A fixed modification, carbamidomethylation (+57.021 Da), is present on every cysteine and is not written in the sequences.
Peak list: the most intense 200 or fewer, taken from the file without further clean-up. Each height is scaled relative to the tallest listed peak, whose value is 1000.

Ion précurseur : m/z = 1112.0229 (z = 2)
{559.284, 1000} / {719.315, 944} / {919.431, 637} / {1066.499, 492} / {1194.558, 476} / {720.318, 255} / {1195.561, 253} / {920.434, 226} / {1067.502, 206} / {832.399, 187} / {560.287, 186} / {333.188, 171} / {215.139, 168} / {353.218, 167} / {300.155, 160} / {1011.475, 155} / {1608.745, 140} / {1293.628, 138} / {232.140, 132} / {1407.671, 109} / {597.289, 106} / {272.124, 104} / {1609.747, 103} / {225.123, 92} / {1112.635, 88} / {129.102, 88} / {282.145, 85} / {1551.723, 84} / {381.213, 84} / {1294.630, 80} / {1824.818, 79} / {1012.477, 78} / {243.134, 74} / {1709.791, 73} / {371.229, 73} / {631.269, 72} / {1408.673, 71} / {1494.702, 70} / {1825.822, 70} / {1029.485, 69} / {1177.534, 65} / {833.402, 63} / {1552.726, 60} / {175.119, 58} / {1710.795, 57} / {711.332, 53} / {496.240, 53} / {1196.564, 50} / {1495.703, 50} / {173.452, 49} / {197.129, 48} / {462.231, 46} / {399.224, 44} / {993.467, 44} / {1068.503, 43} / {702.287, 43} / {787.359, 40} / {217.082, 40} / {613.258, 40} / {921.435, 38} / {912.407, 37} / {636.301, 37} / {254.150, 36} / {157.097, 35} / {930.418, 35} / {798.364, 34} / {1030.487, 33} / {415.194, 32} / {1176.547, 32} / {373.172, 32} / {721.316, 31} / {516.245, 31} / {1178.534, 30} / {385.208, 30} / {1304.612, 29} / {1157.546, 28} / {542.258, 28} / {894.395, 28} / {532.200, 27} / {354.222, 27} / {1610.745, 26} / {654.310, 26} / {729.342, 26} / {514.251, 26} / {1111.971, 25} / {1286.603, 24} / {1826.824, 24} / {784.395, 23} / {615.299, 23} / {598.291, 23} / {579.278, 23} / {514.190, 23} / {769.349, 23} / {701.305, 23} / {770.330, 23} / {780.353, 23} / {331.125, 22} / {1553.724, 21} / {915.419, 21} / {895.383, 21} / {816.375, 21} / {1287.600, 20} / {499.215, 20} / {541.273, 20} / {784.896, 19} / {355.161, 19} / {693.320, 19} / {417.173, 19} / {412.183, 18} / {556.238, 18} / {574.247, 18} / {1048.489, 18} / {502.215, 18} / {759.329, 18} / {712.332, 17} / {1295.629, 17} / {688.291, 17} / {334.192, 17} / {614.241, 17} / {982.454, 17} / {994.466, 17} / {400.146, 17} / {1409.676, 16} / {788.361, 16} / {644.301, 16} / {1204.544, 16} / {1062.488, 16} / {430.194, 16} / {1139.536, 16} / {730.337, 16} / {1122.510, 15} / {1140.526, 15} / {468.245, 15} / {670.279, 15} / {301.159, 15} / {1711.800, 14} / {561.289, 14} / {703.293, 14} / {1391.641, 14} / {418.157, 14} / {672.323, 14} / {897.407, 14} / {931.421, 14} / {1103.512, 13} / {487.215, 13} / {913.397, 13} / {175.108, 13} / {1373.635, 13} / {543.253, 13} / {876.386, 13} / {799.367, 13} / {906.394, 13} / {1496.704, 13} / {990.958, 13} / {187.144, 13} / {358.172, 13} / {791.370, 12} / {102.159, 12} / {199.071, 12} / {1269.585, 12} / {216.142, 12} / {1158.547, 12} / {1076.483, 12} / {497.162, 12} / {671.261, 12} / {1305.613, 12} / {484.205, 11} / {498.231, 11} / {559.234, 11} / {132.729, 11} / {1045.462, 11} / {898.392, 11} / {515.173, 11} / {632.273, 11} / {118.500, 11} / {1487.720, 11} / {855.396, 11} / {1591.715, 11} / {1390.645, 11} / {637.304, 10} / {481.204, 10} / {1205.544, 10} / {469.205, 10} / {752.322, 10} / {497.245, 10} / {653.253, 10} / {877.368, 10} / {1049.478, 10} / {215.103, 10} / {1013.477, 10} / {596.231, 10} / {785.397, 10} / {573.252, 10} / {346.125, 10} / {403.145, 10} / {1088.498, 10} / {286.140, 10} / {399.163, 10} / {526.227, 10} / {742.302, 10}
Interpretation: EIGVDTGGSNVQFSICPETGR (very strong)
PTMs: only the fixed ones; Chemical formula: C92H147N27O35S; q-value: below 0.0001
Fragment ions:
y1: 175.12
y2: 232.14
y3: 333.19
y4: 462.23
y5: 559.28
y6: 719.32
y7: 832.40
y8: 919.43
y9: 1066.50
y10: 1194.56
y11: 1293.63
y12: 1407.67
y13: 1494.70
y14: 1551.72
y15: 1608.75
y16: 1709.79
y16 2+: 855.40
y17: 1824.82
y19 2+: 990.96
b2: 243.13
b3: 300.16
b4: 399.22
b5: 514.25
b6: 615.30
b7: 672.32
b8: 729.34
b9: 816.38
b10: 930.42
b11: 1029.49
b12: 1157.55
b13: 1304.61
b14: 1391.64
y5-H2O: 541.27
y5-NH3: 542.26
y6-H2O: 701.31
y6-NH3: 702.29
y9-H2O: 1048.49
y9-NH3: 1049.48
y10-H2O: 1176.55
y10-NH3: 1177.53
y12-NH3: 1390.65
y15-NH3: 1591.72
y19-NH3 2+: 982.45
b2-H2O: 225.12
b3-H2O: 282.15
b4-H2O: 381.21
b5-H2O: 496.24
b6-H2O: 597.29
b7-H2O: 654.31
b8-H2O: 711.33
b9-H2O: 798.36
b10-H2O: 912.41
b10-NH3: 913.40
b11-H2O: 1011.48
b12-H2O: 1139.54
b13-H2O: 1286.60
b14-H2O: 1373.64
a2: 215.14
a4: 371.23
parent-NH3 2+: 1103.51
int GV-CO: 129.10
int GV: 157.10
int DT-H2O: 199.07
int VD: 215.10
int DT: 217.08
int GVD: 272.12
int DTGG: 331.13
int GSNV: 358.17
int GVDT: 373.17
int IGVD: 385.21
a2 isotope: 216.14
b3 isotope: 301.16
y3 isotope: 334.19
b5-H2O isotope: 497.25
y5 isotope: 560.29
y5 2nd isotope: 561.29
b6-H2O isotope: 598.29
y6-NH3 isotope: 703.29
b8-H2O isotope: 712.33
y6 isotope: 720.32
y6 2nd isotope: 721.32
b9-H2O isotope: 799.37
y7 isotope: 833.40
y8 isotope: 920.43
y8 2nd isotope: 921.44
b10 isotope: 931.42
b11-H2O isotope: 1012.48
b11-H2O 2nd isotope: 1013.48
b11 isotope: 1030.49
y9 isotope: 1067.50
y9 2nd isotope: 1068.50
b12 isotope: 1158.55
y10-NH3 isotope: 1178.53
y10 isotope: 1195.56
y10 2nd isotope: 1196.56
b13-H2O isotope: 1287.60
y11 isotope: 1294.63
y11 2nd isotope: 1295.63
b13 isotope: 1305.61
y12 isotope: 1408.67
y12 2nd isotope: 1409.68
y13 isotope: 1495.70
y13 2nd isotope: 1496.70
y14 isotope: 1552.73
y14 2nd isotope: 1553.72
y15 isotope: 1609.75
y15 2nd isotope: 1610.75
y16 isotope: 1710.80
y16 2nd isotope: 1711.80
y17 isotope: 1825.82
y17 2nd isotope: 1826.82

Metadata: The study covers Sulfurospirillum multivorans and Sulfurospirillum cavolei NBRC 109482. Sample conditions: material: cells; extract: crude extract, short SDS gel cleanup. Peptides were produced with trypsin as the protease. Instrument: Orbitrap Fusion; fragmentation: HCD.